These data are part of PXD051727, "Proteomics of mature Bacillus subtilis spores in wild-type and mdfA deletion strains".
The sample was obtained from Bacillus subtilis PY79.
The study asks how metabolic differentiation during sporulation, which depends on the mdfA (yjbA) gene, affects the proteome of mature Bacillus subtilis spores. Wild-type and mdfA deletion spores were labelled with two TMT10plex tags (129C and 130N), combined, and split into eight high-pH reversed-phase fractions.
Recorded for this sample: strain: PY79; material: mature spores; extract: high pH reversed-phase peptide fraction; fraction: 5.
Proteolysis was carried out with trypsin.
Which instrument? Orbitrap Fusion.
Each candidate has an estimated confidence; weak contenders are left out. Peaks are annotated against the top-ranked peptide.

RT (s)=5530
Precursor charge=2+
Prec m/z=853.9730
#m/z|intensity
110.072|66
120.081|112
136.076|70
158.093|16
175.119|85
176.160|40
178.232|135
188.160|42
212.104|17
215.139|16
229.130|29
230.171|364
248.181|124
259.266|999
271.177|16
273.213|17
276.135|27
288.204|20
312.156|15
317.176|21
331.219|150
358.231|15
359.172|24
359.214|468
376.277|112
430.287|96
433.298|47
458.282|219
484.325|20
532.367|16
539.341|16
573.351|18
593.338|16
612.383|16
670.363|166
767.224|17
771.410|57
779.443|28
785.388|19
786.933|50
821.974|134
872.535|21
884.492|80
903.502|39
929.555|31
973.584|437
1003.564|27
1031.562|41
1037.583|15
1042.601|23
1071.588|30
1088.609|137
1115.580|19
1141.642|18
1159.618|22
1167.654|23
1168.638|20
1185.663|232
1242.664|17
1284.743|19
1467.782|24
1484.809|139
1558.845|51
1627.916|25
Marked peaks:
mz,ion
175.119,y1+ +R
288.204,y2+ +L
1037.583,y8+
359.214,b1+ +[TMT6plex]-E
458.282,b2+ +V
670.363,b4+ +PN[Deamidated]
771.410,b5+ +T
884.492,b6+ +L
1031.562,b7+ +F
1159.618,b8+ +Q
158.093,y1-NH3+
271.177,y2-NH3+
484.325,y4-CH4SO+
612.383,y5-CH4SO+
872.535,y7-CH4SO+
973.584,y8-CH4SO+
1088.609,y9-CH4SO+
1185.663,y10-CH4SO+
1242.664,b9-CH4SO+
331.219,a1+
430.287,a2+
1003.564,a7+
821.974,prec-CH4SO++
312.156,int VPN[Deamidated]
120.081,imm F
230.171,intact tag
Call: [TMT6plex]-EVPN[Deamidated]TLFQM[Oxidation]LLR (confidence 98%)
Molecular formula: C74[13C]4H128N17[15N]O22S; Calculated monoisotopic mass: 1705.9276 Da; Error: +2.3 ppm; Intensity explained: 55%; Bonds covered: 9 of 11; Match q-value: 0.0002; Source protein: Pyruvate carboxylase (pyc, Q9KWU4); Taxon: Bacillus subtilis; Neutral mass: 1705.931 Da; Stretches of unproven order: P3-N4, M9-L10